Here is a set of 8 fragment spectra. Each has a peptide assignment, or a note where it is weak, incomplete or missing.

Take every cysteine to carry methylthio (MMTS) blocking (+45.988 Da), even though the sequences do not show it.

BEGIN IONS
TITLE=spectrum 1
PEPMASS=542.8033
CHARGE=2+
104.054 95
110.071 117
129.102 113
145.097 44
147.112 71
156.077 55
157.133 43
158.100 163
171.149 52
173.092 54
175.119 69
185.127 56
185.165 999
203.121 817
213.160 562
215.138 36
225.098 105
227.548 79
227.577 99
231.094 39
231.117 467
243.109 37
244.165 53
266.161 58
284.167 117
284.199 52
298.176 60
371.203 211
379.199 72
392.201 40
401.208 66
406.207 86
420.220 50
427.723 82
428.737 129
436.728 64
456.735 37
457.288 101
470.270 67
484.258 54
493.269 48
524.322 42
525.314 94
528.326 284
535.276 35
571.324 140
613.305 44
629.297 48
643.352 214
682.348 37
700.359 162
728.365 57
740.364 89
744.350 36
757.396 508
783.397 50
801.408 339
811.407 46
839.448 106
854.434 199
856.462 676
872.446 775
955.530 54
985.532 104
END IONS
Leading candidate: VLATETVSHK
Conf.: 0.99
Also possible: none
Explained intensity: 49%; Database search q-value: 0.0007; Neutral mass: 1083.592 Da
Interpreted peaks:
* 110.071 = immonium H
* 129.102 = y(1)-H2O
* 145.097 = internal AT-CO
* 147.112 = y(1)
* 157.133 = internal LA-CO
* 173.092 = internal AT
* 185.127 = internal LA
* 185.165 = a(2)
* 213.160 = b(2)
* 225.098 = internal SH
* 266.161 = y(2)-H2O
* 284.167 = y(2)
* 284.199 = b(3)
* 371.203 = y(3)
* 392.201 = y(7)-H2O++
* 401.208 = y(7)++
* 427.723 = y(8)-H2O++
* 436.728 = y(8)++
* 470.270 = y(4)
* 484.258 = y(9)-H2O++
* 493.269 = y(9)++
* 571.324 = y(5)
* 682.348 = y(6)-H2O
* 700.359 = y(6)
* 783.397 = y(7)-H2O
* 801.408 = y(7)
* 854.434 = y(8)-H2O
* 872.446 = y(8)
* 985.532 = y(9)

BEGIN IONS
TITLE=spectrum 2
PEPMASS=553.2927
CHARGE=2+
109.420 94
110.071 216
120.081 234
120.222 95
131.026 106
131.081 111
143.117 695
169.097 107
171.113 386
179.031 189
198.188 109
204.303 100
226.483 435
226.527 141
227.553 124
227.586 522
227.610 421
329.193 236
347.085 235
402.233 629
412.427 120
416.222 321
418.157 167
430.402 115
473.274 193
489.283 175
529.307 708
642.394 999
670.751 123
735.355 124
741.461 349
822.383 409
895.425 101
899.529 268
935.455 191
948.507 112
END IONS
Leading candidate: AVLSCIAPSAK
Conf.: 0.99
Also possible: none
Explained intensity: 27%; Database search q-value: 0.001; Neutral mass: 1104.571 Da
Interpreted peaks:
* 143.117 = a(2)
* 171.113 = b(2)
* 402.233 = y(4)
* 473.274 = y(5)
* 735.355 = y(7)
* 822.383 = y(8)
* 935.455 = y(9)

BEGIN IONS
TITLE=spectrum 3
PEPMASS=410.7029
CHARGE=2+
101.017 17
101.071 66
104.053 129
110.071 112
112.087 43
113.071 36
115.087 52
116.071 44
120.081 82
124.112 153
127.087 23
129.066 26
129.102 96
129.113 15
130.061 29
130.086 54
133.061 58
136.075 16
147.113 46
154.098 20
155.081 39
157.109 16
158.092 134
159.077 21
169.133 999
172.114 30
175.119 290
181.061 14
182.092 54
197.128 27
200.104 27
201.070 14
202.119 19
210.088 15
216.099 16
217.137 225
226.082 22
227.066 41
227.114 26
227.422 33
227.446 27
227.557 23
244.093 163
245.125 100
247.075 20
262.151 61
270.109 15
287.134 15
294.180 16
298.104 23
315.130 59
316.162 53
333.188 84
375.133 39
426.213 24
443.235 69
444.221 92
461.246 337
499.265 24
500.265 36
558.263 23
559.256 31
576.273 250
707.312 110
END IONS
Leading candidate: LMDQASR
Conf.: 0.99
Also possible: none
Explained intensity: 51%; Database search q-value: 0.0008; Neutral mass: 819.391 Da
Interpreted peaks:
* 101.071 = immonium Q
* 104.053 = immonium M
* 112.087 = immonium R-NH3
* 129.113 = immonium R
* 157.109 = y(1)-H2O
* 158.092 = y(1)-NH3
* 159.077 = internal AS
* 175.119 = y(1)
* 200.104 = internal QA
* 216.099 = internal DQ-CO
* 217.137 = a(2)
* 244.093 = internal DQ
* 245.125 = y(2)-NH3
* 247.075 = internal MD
* 262.151 = y(2)
* 287.134 = internal QAS
* 315.130 = internal DQA
* 316.162 = y(3)-NH3
* 333.188 = y(3)
* 375.133 = internal MDQ
* 443.235 = y(4)-H2O
* 444.221 = y(4)-NH3
* 461.246 = y(4)
* 558.263 = y(5)-H2O
* 559.256 = b(5)
* 576.273 = y(5)
* 707.312 = y(6)

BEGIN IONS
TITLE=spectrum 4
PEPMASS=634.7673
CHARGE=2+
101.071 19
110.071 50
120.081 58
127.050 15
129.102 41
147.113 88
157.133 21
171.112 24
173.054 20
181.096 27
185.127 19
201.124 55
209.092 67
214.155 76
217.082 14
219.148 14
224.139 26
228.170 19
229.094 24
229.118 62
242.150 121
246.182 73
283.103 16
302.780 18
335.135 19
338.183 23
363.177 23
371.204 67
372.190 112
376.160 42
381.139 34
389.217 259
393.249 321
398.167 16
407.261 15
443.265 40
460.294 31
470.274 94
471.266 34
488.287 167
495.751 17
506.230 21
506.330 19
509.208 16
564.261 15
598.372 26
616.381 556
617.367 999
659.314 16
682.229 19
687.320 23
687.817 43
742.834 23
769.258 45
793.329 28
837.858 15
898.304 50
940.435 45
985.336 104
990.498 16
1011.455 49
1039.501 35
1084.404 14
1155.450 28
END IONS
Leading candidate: LGLSESDENCR
Conf.: 0.90
Also possible: none
Explained intensity: 6%; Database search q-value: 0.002; Neutral mass: 1267.520 Da
Interpreted peaks:
* 171.112 = b(2)
* 682.229 = y(5)
* 769.258 = y(6)
* 898.304 = y(7)
* 985.336 = y(8)
* 1155.450 = y(10)

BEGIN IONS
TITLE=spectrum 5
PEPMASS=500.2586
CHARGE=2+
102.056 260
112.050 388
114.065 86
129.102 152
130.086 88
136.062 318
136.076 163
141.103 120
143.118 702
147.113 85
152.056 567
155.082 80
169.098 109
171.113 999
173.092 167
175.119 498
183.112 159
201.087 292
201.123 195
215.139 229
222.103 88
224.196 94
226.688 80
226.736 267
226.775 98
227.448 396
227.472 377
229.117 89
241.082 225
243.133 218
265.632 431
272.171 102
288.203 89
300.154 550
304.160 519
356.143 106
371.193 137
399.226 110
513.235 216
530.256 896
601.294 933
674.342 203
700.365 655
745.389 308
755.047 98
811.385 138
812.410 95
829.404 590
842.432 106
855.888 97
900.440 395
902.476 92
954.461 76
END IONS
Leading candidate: VAEVAPEER
Conf.: 0.99
Also possible: none
Explained intensity: 62%; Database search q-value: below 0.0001; Neutral mass: 998.503 Da
Interpreted peaks:
* 102.056 = immonium E
* 141.103 = internal AP-CO
* 143.118 = a(2)
* 169.098 = internal AP
* 171.113 = b(2)
* 173.092 = internal AE-CO
* 175.119 = y(1)
* 201.087 = internal AE
* 201.123 = internal EV-CO
* 229.117 = internal EV
* 265.632 = y(4)++
* 300.154 = b(3)
* 304.160 = y(2)
* 356.143 = internal PEE
* 371.193 = internal AEVA
* 399.226 = b(4)
* 513.235 = y(4)-NH3
* 530.256 = y(4)
* 601.294 = y(5)
* 700.365 = y(6)
* 829.404 = y(7)
* 900.440 = y(8)

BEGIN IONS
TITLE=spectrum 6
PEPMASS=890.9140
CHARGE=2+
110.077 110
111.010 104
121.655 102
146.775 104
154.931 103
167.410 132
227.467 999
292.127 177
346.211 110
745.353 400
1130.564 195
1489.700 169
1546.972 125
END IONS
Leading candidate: YQPCLPSTQEDVINK
Conf.: 0.60
Also possible: none
Neutral mass: 1779.813 Da
Interpreted peaks:
* 292.127 = b(2)
* 745.353 = y(13)++
* 1130.564 = y(10)
* 1489.700 = y(13)

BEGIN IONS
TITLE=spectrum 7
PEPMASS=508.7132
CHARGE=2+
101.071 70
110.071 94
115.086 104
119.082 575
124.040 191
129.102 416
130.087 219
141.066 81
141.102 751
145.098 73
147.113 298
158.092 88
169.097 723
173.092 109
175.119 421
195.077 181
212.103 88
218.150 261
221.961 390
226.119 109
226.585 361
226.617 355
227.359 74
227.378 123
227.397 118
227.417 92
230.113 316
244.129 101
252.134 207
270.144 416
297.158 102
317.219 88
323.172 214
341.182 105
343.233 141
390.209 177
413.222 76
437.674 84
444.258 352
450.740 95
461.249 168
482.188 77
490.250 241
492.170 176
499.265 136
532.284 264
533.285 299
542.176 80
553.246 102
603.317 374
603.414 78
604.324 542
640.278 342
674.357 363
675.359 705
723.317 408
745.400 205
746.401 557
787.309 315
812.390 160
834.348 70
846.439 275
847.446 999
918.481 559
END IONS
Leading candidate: TQM(+15.99)SSCVAK
Conf.: 0.90
Also possible: none
Explained intensity: 18%; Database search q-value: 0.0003; Neutral mass: 1015.412 Da
Interpreted peaks:
* 101.071 = immonium Q
* 129.102 = y(1)-H2O
* 130.087 = y(1)-NH3
* 147.113 = y(1)
* 212.103 = b(2)-H2O
* 218.150 = y(2)
* 230.113 = b(2)
* 317.219 = y(3)
* 553.246 = y(5)
* 640.278 = y(6)
* 723.317 = y(7)-CH4SO
* 787.309 = y(7)

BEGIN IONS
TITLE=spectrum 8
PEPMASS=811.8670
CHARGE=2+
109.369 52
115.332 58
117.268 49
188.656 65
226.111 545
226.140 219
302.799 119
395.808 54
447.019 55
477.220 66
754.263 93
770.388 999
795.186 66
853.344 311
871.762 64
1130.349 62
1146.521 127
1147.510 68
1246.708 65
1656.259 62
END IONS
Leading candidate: ITCLCQVPQNAANR
Conf.: 0.60
Also possible: none
Neutral mass: 1621.719 Da
Interpreted peaks:
* 477.220 = b(4)
* 754.263 = b(6)
* 770.388 = y(7)
* 853.344 = b(7)
* 1146.521 = y(10)

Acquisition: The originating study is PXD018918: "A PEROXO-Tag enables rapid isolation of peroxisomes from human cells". Organism: Homo sapiens. The study introduces a peroxisome-targeted 3XHA epitope tag (PEROXO-Tag) and an anti-HA immunoprecipitation workflow for rapid isolation of peroxisomes from HEK293T cells, characterised by proteomics. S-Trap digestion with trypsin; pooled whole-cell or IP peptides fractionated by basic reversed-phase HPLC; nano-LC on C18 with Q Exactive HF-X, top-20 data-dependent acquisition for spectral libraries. Sample conditions: strain: HEK293T; material: whole-cell lysate; extract: none (whole-cell digest); pool: Control-PEROXO and HA-PEROXO cells combined, high pH fractionated. The sample was digested using trypsin. Acquisition was done on Q Exactive HF-X.